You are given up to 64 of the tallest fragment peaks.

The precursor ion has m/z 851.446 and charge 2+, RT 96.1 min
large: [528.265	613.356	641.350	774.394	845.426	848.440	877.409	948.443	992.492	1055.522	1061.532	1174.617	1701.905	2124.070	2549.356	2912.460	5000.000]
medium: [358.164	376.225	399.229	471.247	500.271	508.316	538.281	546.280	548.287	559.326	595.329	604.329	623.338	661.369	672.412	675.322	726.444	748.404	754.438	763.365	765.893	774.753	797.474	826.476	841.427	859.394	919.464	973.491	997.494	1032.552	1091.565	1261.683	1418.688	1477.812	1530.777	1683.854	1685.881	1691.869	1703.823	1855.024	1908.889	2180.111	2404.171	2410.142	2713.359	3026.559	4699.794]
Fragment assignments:
763.365  y6
877.409  y7
948.443  y8
1061.532  y9
1174.617  y10
1418.688  y12
399.229  b4
528.265  b5
641.350  b6
754.438  b7
859.394  y7-H2O
623.338  b6-H2O
500.271  a5
613.356  a6
726.444  a7
358.164  int. LDE
471.247  int. LLDE
Best match: GLLDELLANC[Carbamidomethyl]DDLLK [secure, 99%]
Chemical formula: C73H124N18O26S
Theoretical neutral mass: 1700.8655 Da
Intensity explained: 34%
Cleavages seen: 7 of 14
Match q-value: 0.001
Measured neutral mass: 1700.877 Da

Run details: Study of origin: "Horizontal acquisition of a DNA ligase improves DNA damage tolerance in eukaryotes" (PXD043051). Sample from Adineta vaga. Sample details: material: whole animal soluble protein extract. Protease for the digest: trypsin. Run on timsTOF Pro.